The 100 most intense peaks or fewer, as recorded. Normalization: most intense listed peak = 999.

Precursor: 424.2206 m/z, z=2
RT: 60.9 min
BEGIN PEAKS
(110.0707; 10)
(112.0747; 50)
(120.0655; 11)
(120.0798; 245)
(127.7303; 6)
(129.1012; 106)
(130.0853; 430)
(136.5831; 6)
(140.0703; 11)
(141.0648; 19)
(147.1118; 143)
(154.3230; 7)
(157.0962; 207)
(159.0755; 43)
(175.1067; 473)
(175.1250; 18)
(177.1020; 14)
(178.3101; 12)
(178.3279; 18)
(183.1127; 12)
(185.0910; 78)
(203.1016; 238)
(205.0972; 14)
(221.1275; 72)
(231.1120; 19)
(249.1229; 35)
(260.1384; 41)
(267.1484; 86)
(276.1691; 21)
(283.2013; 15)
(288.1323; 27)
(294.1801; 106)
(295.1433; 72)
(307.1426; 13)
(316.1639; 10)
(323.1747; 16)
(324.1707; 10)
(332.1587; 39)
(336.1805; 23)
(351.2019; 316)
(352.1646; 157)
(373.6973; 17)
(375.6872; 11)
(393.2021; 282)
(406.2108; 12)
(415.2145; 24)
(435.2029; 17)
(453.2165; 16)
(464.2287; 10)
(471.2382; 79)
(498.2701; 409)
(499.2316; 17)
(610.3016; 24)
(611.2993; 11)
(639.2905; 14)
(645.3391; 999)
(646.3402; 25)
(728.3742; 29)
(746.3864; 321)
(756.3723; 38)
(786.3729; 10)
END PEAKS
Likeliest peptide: TTFFGFK (99%)
Mods: none
Mass error: -1.1 ppm
Intensity explained: 81%
Cleavages seen: 6 of 6
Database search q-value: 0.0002
Fragment annotation:
120.0798,imm(F)
129.1012,y1-H2O
130.0853,y1-NH3
147.1118,y1
175.1067,a2
177.1020,internal-FG-CO
185.0910,b2-H2O
203.1016,b2
205.0972,internal-FG
221.1275,internal-TF-CO
231.1120,internal-TF-H2O
249.1229,internal-TF
267.1484,internal-FF-CO
276.1691,y2-H2O
294.1801,y2
295.1433,internal-FF
323.1747,y5^2+
332.1587,b3-H2O
351.2019,y3
352.1646,internal-FFG
373.6973,y6^2+
415.2145,precursor-H2O^2+
498.2701,y4
499.2316,internal-FFGF
645.3391,y5
646.3402,y5 M+1
728.3742,y6-H2O
746.3864,y6

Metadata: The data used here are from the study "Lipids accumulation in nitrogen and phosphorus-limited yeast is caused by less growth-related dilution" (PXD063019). Species listed for the study: Yarrowia lipolytica and Rhodotorula toruloides. Recorded for this sample: strain: IFO0880; material: cells; method: label-free data-dependent acquisition, Orbitrap Fusion Lumos. The digesting enzyme was trypsin. The experiment used HCD for fragmentation.